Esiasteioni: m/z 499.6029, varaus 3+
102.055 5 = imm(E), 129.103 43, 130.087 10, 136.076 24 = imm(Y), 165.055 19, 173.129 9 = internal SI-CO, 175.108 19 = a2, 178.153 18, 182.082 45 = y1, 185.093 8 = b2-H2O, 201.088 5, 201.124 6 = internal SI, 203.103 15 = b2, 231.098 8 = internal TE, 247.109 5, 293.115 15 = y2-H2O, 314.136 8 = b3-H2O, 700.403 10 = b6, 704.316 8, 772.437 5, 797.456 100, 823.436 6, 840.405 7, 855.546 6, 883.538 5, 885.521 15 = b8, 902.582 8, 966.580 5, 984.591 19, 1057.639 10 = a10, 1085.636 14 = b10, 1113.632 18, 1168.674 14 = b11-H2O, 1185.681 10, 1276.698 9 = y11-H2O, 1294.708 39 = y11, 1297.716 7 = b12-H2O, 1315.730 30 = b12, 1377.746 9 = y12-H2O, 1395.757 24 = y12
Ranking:
1) TTEVIRKGSITEY	0.99
Modified residues: none | Chemical formula: C65H109N17O23 | Calculated monoisotopic mass: 1495.7882 Da | Matched intensity: 54% | Source protein: BCL2/adenovirus E1B 19 kDa protein-interacting protein 2 (BNIP2, Q12982) | Position in protein: 106-118 | Stretches of unproven order: E3-R6, K7-G8, S9-I10, T11-E12

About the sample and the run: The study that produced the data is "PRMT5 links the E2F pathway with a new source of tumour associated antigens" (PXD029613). The origin of the sample is Homo sapiens. Sample conditions: strain: HCT116; material: colon cancer cells. No protease was used to prepare these peptides. Spectra from Orbitrap Fusion Lumos.